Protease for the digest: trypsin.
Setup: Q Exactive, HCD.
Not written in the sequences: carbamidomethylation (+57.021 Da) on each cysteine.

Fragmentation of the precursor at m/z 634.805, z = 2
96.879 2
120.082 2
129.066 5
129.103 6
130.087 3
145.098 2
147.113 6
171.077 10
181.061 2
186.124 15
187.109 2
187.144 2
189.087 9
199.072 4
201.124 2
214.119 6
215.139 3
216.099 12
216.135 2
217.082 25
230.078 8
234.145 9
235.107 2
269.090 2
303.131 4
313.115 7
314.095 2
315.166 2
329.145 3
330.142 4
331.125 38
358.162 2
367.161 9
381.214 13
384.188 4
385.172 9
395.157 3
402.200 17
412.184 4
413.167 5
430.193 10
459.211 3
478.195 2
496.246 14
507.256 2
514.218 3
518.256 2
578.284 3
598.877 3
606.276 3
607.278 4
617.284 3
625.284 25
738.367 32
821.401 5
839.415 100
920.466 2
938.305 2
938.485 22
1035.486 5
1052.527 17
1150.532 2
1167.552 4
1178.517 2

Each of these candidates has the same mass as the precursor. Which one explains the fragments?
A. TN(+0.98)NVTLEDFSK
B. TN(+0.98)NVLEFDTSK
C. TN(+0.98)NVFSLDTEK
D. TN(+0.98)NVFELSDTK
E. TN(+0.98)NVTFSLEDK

Best fit: A

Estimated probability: 0.98
Peak identities:
120.082 → imm F
129.103 → y1-H2O+
130.087 → y1-NH3+
147.113 → y1+
186.124 → internal-NV-CO
187.144 → internal-TL-CO
189.087 → a2+
199.072 → b2-H2O+
201.124 → internal-VT
214.119 → internal-NV
215.139 → internal-TL
216.135 → y2-H2O+
217.082 → b2+
230.078 → internal-N(+0.98)N
234.145 → y2+
235.107 → internal-FS
303.131 → a3+
313.115 → b3-H2O+
314.095 → b3-NH3+
315.166 → internal-NVT
329.145 → internal-N(+0.98)NV
331.125 → b3+
358.162 → internal-LED
381.214 → y3+
402.200 → a4+
412.184 → b4-H2O+
413.167 → b4-NH3+
430.193 → b4+
459.211 → internal-TLED
496.246 → y4+
514.218 → b5-NH3+
518.256 → y9-NH3++
607.278 → y5-H2O+
625.284 → y5+
738.367 → y6+
821.401 → y7-H2O+
839.415 → y7+
920.466 → y8-H2O+
938.485 → y8+
1052.527 → y9+
1150.532 → y10-NH3+
1167.552 → y10+